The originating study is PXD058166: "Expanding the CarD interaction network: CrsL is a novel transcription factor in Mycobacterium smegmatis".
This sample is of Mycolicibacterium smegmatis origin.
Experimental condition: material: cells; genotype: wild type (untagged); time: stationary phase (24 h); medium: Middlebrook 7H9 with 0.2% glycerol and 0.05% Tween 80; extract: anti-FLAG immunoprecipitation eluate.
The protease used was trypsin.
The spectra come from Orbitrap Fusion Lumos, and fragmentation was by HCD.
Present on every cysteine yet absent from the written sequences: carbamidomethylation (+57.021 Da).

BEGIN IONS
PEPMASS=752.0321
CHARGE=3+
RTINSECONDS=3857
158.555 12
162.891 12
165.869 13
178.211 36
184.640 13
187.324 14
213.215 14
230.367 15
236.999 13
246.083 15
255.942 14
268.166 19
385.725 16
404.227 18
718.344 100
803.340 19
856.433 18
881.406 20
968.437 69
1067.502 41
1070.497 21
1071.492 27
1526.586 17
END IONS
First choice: VGDDESTVLATVVSYGEQASAR, strong
Calculated monoisotopic mass: 2253.0761 Da; Precursor mass error: -0.7 ppm; Matched intensity: 57%; Bond coverage: 6 of 21; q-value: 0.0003; Precursor neutral mass: 2253.074 Da
Fragment assignments:
- y4, 404.227
- y7, 718.344
- b8, 803.340
- y8, 881.406
- y9, 968.437
- y10, 1067.502
- b11-H2O, 1070.497
- b11-H2O isotope, 1071.492